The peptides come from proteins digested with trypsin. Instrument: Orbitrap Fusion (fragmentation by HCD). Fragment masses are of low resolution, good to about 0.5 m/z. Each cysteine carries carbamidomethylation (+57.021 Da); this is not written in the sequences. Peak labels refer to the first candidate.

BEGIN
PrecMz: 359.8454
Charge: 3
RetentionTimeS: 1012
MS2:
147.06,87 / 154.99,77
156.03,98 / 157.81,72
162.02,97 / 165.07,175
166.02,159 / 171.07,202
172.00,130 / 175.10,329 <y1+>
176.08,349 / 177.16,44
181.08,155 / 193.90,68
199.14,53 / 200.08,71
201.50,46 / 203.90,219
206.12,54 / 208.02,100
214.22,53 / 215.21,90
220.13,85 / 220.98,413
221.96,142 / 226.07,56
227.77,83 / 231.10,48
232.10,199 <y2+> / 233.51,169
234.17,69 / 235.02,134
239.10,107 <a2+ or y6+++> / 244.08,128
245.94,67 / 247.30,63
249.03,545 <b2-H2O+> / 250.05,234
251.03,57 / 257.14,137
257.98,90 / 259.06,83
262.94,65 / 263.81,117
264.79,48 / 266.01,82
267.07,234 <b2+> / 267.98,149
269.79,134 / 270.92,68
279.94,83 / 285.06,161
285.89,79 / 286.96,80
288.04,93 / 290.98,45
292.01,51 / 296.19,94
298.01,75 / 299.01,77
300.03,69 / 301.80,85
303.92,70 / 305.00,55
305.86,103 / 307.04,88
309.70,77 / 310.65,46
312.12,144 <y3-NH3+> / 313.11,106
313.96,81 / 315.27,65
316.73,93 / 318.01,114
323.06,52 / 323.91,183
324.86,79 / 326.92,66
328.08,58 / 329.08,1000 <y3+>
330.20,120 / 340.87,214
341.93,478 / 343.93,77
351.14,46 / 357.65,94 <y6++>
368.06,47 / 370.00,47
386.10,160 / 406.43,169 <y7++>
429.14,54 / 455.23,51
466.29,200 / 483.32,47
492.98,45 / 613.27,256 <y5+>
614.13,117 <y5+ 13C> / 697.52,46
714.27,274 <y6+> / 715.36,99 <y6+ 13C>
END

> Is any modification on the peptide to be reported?
No modification to report.

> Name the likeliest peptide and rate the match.
1) EHPTFHPGR, 99%

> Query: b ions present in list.
b2.

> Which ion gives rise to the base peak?
What appears at m/z 329.08 is y3+, namely the last 3 residues (PGR), charge 1+.

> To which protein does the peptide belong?
Phenylalanine--tRNA ligase beta subunit (pheT, D6GSI8), residues 634 to 642.

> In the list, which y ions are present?
y1, y2, y3, y5, y6 and y7.